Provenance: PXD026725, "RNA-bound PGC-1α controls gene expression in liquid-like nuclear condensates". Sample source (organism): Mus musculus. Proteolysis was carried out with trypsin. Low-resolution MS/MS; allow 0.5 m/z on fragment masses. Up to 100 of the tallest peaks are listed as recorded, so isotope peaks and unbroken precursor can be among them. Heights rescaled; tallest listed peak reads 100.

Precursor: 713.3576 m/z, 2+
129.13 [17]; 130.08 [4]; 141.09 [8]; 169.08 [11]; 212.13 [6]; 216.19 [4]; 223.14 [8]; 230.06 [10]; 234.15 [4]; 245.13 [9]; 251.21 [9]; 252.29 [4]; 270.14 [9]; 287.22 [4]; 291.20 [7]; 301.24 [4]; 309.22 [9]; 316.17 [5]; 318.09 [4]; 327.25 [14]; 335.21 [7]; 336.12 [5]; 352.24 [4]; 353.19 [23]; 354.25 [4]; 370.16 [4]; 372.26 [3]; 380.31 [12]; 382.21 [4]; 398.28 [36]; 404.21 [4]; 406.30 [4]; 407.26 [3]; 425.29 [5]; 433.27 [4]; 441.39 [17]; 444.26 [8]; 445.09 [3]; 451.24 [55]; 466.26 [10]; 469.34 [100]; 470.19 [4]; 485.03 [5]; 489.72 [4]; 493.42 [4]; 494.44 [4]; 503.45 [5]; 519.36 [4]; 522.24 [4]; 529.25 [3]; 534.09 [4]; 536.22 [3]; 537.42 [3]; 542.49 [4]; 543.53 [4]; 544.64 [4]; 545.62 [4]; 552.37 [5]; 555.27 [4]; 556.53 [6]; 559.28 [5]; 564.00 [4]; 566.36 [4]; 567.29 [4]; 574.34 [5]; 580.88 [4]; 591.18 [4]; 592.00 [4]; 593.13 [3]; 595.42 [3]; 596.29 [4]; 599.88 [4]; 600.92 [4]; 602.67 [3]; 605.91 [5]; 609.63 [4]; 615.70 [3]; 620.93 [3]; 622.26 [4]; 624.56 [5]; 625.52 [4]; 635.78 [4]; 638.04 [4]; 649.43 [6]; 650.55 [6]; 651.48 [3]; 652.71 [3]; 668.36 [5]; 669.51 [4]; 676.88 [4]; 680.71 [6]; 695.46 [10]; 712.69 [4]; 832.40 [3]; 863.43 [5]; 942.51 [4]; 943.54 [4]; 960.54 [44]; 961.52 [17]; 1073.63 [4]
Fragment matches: [(960.54, "y10"), (353.19, "b3"), (961.52, "y10 iso1"), (129.13, "y1-H2O"), (466.26, "b4"), (335.21, "b3-H2O"), (574.34, "y6-NH3"), (863.43, "y9"), (406.30, "y4"), (942.51, "y10-H2O"), (234.15, "y2"), (354.25, "b3 iso1"), (1073.63, "y11"), (287.22, "y3-H2O")]
What it could be:
1) NTHLPGSQGQTASK - very strong
Molecular formula: C58H96N20O22; Monoisotopic mass: 1424.7008 Da; Mass error: -0.1 ppm; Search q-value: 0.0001; Species: Mus musculus; Order taken from the database: N1-H3, G6-Q10, T11-A12, S13-K14